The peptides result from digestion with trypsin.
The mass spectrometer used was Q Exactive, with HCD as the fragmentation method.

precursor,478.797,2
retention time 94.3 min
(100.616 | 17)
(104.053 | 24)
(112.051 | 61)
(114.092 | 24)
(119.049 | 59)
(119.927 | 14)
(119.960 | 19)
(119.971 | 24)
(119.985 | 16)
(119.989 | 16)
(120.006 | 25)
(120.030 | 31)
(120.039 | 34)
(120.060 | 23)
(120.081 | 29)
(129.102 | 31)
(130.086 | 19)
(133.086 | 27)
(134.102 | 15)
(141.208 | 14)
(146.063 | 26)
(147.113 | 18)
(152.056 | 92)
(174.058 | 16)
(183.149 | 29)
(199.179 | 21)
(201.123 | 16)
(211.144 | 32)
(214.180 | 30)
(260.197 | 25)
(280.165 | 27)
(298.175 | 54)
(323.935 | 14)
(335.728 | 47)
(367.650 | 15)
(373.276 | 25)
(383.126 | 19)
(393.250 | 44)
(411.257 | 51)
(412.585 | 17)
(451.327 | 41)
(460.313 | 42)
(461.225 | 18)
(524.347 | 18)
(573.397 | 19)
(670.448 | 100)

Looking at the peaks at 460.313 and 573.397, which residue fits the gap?
The residue mass of leucine or isoleucine (L/I) is 113.084, which matches the gap of 113.084.

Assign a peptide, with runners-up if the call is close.
[Acetyl]-MLPLSLLK
Conf.: 99%

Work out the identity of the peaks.
ion	m/z
immonium M	104.053
y1-H2O+	129.102
y1-NH3+	130.086
a1+	146.063
y1+	147.113
b1+	174.058
y2+	260.197
PLS-H2O internal	280.165
PLS internal	298.175
y6++	335.728
LPLS internal	411.257
y4+	460.313
PLSLL internal	524.347
y5+	573.397
y6+	670.448

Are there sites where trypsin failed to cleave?
Missed cleavages: none.

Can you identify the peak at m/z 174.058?
The annotation at m/z 174.058 is b1+, which stands for the first residue (M), charge 1+.